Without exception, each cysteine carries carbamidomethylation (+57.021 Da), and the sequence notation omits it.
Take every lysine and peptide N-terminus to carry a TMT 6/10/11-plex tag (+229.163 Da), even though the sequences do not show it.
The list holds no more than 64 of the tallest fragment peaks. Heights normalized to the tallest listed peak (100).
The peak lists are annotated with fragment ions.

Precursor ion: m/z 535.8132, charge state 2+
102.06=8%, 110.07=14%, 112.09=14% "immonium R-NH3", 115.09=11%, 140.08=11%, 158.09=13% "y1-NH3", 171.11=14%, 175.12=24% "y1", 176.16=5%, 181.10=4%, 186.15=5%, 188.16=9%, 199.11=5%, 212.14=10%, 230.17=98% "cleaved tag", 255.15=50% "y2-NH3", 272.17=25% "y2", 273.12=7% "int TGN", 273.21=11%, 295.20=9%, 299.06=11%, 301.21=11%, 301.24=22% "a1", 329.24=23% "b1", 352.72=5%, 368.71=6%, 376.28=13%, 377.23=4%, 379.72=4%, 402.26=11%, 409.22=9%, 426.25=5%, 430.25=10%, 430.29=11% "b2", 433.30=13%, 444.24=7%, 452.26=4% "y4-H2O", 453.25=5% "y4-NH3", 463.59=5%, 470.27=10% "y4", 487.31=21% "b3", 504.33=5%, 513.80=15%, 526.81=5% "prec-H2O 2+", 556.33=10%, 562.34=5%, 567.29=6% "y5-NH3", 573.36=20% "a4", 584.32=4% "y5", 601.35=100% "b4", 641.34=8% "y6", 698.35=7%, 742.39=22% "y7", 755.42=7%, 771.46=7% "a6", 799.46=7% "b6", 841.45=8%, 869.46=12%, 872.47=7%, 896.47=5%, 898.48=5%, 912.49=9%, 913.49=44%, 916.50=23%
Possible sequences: {"VTGNPTPR": "firm"}
Monoisotopic mass: 1069.6083 Da; Precursor mass error: +3.3 ppm; Backbone bonds with an ion: 6 of 7; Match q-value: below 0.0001; Neutral mass: 1069.612 Da; Order not shown by the fragments: P5-T6

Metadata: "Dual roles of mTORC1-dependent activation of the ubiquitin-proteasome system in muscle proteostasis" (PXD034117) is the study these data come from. The material is from Mus musculus. The sample: material: skeletal muscle. Protein cleavage by trypsin. The mass spectrometer used for acquisition was Q Exactive HF.